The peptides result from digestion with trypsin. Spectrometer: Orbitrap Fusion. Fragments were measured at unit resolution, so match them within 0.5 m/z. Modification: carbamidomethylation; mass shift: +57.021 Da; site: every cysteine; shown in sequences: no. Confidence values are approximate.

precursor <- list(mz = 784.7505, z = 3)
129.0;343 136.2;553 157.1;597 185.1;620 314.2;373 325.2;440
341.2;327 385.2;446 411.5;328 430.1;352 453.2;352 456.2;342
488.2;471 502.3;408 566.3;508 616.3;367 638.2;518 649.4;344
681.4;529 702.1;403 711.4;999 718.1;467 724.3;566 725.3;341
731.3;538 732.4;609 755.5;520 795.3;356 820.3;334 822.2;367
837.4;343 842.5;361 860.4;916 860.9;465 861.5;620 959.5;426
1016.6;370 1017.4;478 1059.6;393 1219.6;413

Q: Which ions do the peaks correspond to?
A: y4 488.2, y7 +GSV 731.3, y8 +E 860.4, y9 +V 959.5, y10 +G 1016.6, y14^2+ 702.1, y16^2+ +QI 822.2, b2 +AL 185.1, b3 +E 314.2, b4 +A 385.2, b8 837.4, b12-H2O^2+ 616.3, a2 157.1

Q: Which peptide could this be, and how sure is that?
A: ALEAPLNQIANNSGVEGSVIVEK, high

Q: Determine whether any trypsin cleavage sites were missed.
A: There are none.